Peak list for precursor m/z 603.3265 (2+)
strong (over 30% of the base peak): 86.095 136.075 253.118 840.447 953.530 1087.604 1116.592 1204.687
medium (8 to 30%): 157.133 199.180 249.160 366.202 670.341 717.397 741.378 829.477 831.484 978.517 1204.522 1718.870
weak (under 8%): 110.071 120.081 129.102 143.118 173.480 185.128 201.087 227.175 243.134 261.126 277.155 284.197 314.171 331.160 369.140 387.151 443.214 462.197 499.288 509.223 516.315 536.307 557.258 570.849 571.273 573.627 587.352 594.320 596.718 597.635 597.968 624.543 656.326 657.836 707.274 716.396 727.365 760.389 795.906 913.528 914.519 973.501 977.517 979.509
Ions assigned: b9 953.53 | imm Y 136.08 | b8 840.45 | y2 253.12 | imm L/I 86.10 | b10 1116.59 | b7 741.38 | b6 670.34 | internal IY-28 249.16 | y3 366.20 | a2 157.13 | b2 185.13 | internal IY 277.16 | internal EEQ-18 369.14 | internal AVI 284.20 | internal EEQ 387.15 | precursor-18^2 594.32 | b5 571.27 | y5 536.31 | b3 314.17 | b4 443.21 | internal IE 243.13
First choice: AIEEQVAVIYA - 0.99
Elemental formula: C55H88N12O18
Calculated monoisotopic mass: 1204.6340 Da
Precursor mass error: +3.7 ppm
Cleavages seen: 9 of 10
Source protein: ATP synthase F(1) complex subunit alpha, mitochondrial (ATP5F1A, P25705)
Neutral mass: 1204.638 Da
Order not shown by the fragments: A1-I2
Likely also present: IIM[Oxidation]LEALERV (2+), giving b2 227.18 | y4 516.32 | y5 587.35 | y6 716.40 | y7 829.48

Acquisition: The sample was sourced from Homo sapiens. Recorded for this sample: run type: fraction series; strain: SK-N-MC expressing HLA-A*02:01; material: cells; health: Ewing sarcoma; treatment: untreated; extract: HLA class I peptides (bb7.2 immunoprecipitation); fraction: 2. The workflow contained no protease digestion step. The data come from Orbitrap Fusion.